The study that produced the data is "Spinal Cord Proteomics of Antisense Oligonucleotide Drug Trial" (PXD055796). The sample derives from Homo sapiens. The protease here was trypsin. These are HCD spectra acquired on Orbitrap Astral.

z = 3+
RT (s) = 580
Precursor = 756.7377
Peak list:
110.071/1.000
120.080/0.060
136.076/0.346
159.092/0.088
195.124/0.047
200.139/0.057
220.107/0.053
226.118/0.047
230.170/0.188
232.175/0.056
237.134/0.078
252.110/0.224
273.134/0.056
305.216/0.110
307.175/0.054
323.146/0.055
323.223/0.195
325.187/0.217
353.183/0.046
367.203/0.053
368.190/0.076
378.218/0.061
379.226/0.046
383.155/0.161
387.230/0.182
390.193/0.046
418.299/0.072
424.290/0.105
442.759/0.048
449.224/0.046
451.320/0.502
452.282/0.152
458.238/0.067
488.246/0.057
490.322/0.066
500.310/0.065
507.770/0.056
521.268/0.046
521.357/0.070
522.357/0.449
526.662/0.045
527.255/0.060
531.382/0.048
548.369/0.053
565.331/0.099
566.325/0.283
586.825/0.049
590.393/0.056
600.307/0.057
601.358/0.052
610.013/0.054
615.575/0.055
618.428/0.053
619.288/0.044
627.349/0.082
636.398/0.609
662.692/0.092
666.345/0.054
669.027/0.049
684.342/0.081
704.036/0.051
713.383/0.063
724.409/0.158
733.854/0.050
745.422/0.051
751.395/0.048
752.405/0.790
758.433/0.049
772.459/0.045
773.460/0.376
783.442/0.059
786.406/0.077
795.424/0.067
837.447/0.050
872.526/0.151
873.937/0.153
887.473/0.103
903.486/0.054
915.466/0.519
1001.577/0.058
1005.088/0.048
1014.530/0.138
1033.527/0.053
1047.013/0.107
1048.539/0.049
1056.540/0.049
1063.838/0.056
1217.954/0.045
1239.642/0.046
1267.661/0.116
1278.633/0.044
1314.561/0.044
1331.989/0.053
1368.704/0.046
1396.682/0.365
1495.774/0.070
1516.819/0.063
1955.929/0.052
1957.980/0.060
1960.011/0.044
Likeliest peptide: [TMTpro]-FNWYVD[Dehydrated]GVEVHNAK[TMTpro]
Posterior probability: 0.85
PTMs: a TMTpro tag on the N-terminus, dehydration on D6 and a TMTpro tag on K14 | Formula: C94[13C]14H156N22[15N]4O27 | Monoisotopic mass: 2267.1984 Da | Precursor error: -3.2 ppm | Backbone bonds with an ion: 11 of 13 | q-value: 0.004
Assignments:
110.071 → imm H
752.405 → b3+
636.398 → y3+
915.466 → b4+
451.320 → y1+
522.357 → y2+
773.460 → y4+
1396.682 → b9+
136.076 → imm Y
566.325 → b2+
252.110 → internal HN
387.230 → y4++
383.155 → internal D[Dehydrated]GVE
724.409 → a3+
873.937 → b12++
452.282 → b1+
872.526 → y5+
1014.530 → b5+
305.216 → intact tag
424.290 → a1+
887.473 → a4+
159.092 → imm W
237.134 → internal VH
1495.774 → b10+
1516.819 → y11+
120.080 → imm F
1001.577 → y6+
323.146 → internal HNA
353.183 → internal VD[Dehydrated]GV